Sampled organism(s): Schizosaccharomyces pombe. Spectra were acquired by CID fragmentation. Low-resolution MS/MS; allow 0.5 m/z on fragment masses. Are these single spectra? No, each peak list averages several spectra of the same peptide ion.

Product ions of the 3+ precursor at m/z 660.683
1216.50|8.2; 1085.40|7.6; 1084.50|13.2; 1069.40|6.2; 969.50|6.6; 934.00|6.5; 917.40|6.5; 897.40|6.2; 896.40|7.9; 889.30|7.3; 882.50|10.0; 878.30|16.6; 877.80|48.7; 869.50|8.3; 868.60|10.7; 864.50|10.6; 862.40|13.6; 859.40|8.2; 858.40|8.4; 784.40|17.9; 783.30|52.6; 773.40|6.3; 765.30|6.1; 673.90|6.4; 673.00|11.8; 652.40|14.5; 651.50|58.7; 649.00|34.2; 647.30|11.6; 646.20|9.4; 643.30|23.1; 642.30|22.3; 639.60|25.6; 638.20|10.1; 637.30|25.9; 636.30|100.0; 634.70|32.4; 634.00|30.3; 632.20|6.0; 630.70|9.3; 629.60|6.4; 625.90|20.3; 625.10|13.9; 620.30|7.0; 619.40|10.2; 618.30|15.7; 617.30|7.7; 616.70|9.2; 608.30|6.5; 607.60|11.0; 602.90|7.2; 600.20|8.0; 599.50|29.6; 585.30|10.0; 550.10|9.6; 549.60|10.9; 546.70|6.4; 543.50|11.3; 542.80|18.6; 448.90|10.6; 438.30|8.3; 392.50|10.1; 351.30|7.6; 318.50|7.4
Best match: ILLKPSTESDLM[Oxidation]PTSFGK
How sure: 99%
Organism: Schizosaccharomyces pombe
Labelled peaks:
351.30  y3
438.30  y4
448.90  y8²⁺
542.80  b10²⁺
549.60  y10²⁺
599.50  b11²⁺
618.30  y6-H2O
636.30  y6
637.30  y6 13C
673.00  b12²⁺
765.30  y7-H2O
783.30  y7
784.40  y7 13C
864.50  b8-H2O
868.60  y16-H2O²⁺
877.80  y16²⁺
882.50  b8
896.40  y8
917.40  b17²⁺
934.00  y17²⁺
969.50  b9
1084.50  b10
1085.40  b10 13C